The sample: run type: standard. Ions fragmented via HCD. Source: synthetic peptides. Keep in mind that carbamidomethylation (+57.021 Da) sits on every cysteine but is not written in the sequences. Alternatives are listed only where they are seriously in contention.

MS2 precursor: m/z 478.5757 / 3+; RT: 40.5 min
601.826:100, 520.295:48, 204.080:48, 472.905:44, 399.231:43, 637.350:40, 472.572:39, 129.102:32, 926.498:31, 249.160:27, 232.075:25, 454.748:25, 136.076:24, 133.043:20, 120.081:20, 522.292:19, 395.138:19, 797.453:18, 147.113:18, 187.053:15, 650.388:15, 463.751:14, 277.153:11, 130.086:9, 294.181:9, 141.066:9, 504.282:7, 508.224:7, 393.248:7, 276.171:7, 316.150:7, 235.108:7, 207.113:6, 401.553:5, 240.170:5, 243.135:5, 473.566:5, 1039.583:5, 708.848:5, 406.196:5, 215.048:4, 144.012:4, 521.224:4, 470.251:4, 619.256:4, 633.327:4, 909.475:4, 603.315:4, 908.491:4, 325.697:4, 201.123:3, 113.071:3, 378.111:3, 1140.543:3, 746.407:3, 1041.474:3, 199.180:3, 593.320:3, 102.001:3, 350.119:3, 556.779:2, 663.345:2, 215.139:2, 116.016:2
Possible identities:
1. CAYIEFKEVFK 99%
Chemical formula: C68H100N14O18S
Calculated mass: 1432.7061 Da
Mass error: -0.6 ppm
Observed mass: 1432.705 Da
Stretches of unproven order: none
Labelled peaks: 120.08 is immonium F, 129.10 is y_1-H2O, 130.09 is y_1-NH3, 133.04 is a_1, 136.08 is immonium Y, 147.11 is y_1, 204.08 is a_2, 207.11 is int(AY-CO), 215.14 is int(IE-CO), 232.08 is b_2, 235.11 is int(AY), 243.14 is int(IE), 276.17 is y_2-H2O, 277.15 is y_2-NH3, 294.18 is y_2, 325.70 is y_5++, 393.25 is y_3, 395.14 is b_3, 399.23 is y_6++, 401.55 is y_9+++, 406.20 is int(YIE), 454.75 is y_7-H2O++, 463.75 is y_7++, 472.57 is precursor-H2O+++, 472.91 is precursor-NH3+++, 504.28 is y_4-H2O, 508.22 is b_4, 520.30 is y_8++, 522.29 is y_4, 601.83 is y_9++, 619.26 is b_5-H2O, 637.35 is y_10++, 650.39 is y_5, 797.45 is y_6, 908.49 is y_7-H2O, 909.48 is y_7-NH3, 926.50 is y_7, 1039.58 is y_8, 1041.47 is b_8, 1140.54 is b_9